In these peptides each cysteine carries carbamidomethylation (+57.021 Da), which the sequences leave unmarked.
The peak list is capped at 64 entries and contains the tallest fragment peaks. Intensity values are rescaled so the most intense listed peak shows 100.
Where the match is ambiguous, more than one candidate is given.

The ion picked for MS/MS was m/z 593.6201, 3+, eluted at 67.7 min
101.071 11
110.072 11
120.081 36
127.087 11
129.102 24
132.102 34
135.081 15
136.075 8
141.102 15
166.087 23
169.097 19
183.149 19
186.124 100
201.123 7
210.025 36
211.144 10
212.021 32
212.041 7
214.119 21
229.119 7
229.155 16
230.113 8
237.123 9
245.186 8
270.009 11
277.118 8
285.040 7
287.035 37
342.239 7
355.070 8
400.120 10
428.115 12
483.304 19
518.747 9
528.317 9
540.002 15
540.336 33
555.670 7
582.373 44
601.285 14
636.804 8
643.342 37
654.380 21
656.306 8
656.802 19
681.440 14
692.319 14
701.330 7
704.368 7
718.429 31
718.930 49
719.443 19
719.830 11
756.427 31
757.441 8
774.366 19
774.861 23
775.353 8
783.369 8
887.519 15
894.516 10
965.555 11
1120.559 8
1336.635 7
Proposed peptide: NVQTSESGLRGHFEAF (prob. 90%)
PTMs: none | Elemental formula: C77H115N23O26 | Calculated mass: 1777.8384 Da | Bonds covered: 5 of 15 | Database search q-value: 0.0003 | Source protein: Heterogeneous nuclear ribonucleoprotein A0 (HNRNPA0, Q13151) | Species: Homo sapiens
Marked peaks: 101.071: imm(Q), 110.072: imm(H), 120.081: imm(F), 166.087: y1, 186.124: a2, 214.119: b2, 237.123: y2, 774.366: y14-H2O(2+), 774.861: y14-NH3(2+), 783.369: y14(2+), 1120.559: y10, 1336.635: y12

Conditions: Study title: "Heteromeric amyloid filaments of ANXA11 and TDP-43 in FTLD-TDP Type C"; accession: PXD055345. Source species: Homo sapiens. Experimental condition: material: prefrontal cortex, sarkosyl-insoluble filament extract; clinical group: FTLD-TDP type C; extract: sarkosyl-insoluble, chymotrypsin digest; fraction: 3. The peptides come from proteins digested with chymotrypsin. Setup: Q Exactive Plus, HCD.